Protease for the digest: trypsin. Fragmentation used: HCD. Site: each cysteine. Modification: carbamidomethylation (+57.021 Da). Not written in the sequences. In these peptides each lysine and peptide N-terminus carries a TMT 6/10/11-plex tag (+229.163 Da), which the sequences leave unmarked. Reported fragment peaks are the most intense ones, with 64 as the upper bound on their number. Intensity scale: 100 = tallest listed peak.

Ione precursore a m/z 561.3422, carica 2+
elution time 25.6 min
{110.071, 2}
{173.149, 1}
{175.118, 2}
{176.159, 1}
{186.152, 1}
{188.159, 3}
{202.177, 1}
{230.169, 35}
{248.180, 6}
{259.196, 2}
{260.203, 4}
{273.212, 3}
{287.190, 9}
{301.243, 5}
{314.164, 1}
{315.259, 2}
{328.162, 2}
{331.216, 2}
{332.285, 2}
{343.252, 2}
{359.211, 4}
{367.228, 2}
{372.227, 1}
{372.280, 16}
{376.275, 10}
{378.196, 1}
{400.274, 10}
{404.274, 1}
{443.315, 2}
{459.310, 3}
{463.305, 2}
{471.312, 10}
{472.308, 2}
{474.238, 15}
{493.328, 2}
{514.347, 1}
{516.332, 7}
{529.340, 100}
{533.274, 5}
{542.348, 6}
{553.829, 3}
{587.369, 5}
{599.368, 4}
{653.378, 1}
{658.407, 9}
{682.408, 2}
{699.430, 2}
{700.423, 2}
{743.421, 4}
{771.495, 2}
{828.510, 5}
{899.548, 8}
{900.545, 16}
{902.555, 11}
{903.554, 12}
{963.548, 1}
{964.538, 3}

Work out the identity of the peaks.
529.340 parent-CH4SO 2+, 230.169 cleaved tag, 372.280 a2, 376.275 y1, 400.274 b2, 471.312 b3, 287.190 b1, 658.407 y5-CH4SO, 516.332 y3-CH4SO, 542.348 b4, 587.369 y4-CH4SO, 599.368 b5, 459.310 y2-CH4SO, 443.315 a3, 771.495 y6-CH4SO, 259.196 a1, 682.408 b6-CH4SO

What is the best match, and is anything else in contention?
GIAAGM[+15.9949]K (0.98)

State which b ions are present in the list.
b1, b2, b3, b4 and b5.

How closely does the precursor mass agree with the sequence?
Calculated m/z: 561.3413; error: +1.6 ppm.

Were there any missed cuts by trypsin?
Missed sites: 0.

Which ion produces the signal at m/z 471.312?
Assignment for m/z 471.312: b3, i.e. the first 3 residues (GIA), charge 1+.